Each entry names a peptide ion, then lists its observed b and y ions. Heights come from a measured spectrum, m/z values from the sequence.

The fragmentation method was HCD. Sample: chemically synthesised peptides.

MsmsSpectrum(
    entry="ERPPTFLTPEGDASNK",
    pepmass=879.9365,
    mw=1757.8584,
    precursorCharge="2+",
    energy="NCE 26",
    ions={
    147.113: (14, "y1"),
    261.156: (28, "y2"),
    286.151: (58, "b2"),
    348.188: (26, "y3"),
    419.225: (56, "y4"),
    591.273: (20, "y6"),
    728.373: (12, "b6"),
    737.365: (36, "y14²⁺"),
    806.884: (11, "b15²⁺"),
    815.415: (59, "y15²⁺"),
    817.369: (62, "y8"),
    841.457: (33, "b7"),
    918.416: (23, "y9"),
    942.504: (100, "b8"),
    1168.600: (34, "b10"),
    1340.648: (85, "b12"),
    1411.685: (34, "b13"),
    1473.722: (74, "y14"),
    1498.717: (32, "b14"),
    1612.760: (21, "b15")
}
)

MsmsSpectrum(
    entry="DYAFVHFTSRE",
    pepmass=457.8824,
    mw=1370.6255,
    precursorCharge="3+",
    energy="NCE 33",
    ions={
    148.060: (13, "y1"),
    279.098: (14, "b2"),
    350.135: (2, "b3"),
    388.688: (100, "y6²⁺"),
    391.194: (6, "y3"),
    438.222: (19, "y7²⁺"),
    492.241: (37, "y4"),
    511.756: (16, "y8²⁺"),
    547.275: (39, "y9²⁺"),
    639.310: (83, "y5"),
    776.369: (51, "y6"),
    875.437: (13, "y7")
}
)

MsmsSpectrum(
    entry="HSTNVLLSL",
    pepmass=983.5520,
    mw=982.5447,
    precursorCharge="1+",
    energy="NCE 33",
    ions={
    219.134: (2, "y2"),
    225.098: (39, "b2"),
    326.146: (6, "b3"),
    440.189: (31, "b4"),
    539.257: (100, "b5"),
    652.341: (95, "b6"),
    765.425: (57, "b7"),
    852.457: (17, "b8")
}
)

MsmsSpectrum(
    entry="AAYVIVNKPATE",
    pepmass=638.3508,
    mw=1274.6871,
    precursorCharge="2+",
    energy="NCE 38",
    ions={
    143.081: (11, "b2"),
    148.060: (11, "y1"),
    249.108: (30, "y2"),
    306.145: (100, "b3"),
    320.145: (3, "y3"),
    405.213: (22, "b4"),
    417.198: (59, "y4"),
    518.297: (3, "b5"),
    545.293: (13, "y5"),
    659.336: (9, "y6"),
    758.404: (10, "y7"),
    871.488: (8, "y8"),
    970.557: (2, "y9")
}
)

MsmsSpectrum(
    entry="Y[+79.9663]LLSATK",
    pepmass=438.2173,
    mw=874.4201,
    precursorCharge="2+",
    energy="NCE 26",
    ions={
    147.113: (9, "y1"),
    248.160: (16, "y2"),
    316.703: (1, "y6²⁺"),
    319.198: (14, "y3"),
    357.121: (31, "b2"),
    406.230: (66, "y4"),
    470.205: (3, "b3"),
    519.314: (100, "y5"),
    557.237: (1, "b4"),
    632.398: (14, "y6")
}
)

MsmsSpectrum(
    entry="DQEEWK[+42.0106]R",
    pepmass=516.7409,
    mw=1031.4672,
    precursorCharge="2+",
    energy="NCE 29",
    ions={
    175.119: (20, "y1"),
    244.093: (41, "b2"),
    345.224: (21, "y2"),
    373.135: (9, "b3"),
    502.178: (4, "b4"),
    531.304: (46, "y3"),
    660.346: (52, "y4"),
    789.389: (100, "y5")
}
)

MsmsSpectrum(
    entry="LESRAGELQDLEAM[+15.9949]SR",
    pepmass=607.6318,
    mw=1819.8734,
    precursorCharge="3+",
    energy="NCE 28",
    ions={
    243.134: (31, "b2"),
    361.679: (4, "y6²⁺"),
    372.188: (11, "b7²⁺"),
    409.186: (10, "y3"),
    428.730: (5, "b8²⁺"),
    480.223: (59, "y4"),
    486.267: (3, "b4"),
    492.759: (6, "b9²⁺"),
    550.273: (38, "b10²⁺"),
    606.815: (4, "b11²⁺"),
    609.266: (100, "y5"),
    614.326: (12, "b6"),
    722.350: (38, "y6"),
    743.368: (72, "b7"),
    789.881: (38, "y14²⁺"),
    837.377: (76, "y7"),
    854.402: (21, "y15²⁺"),
    856.452: (63, "b8"),
    965.436: (10, "y8"),
    984.511: (15, "b9"),
    1099.538: (46, "b10")
}
)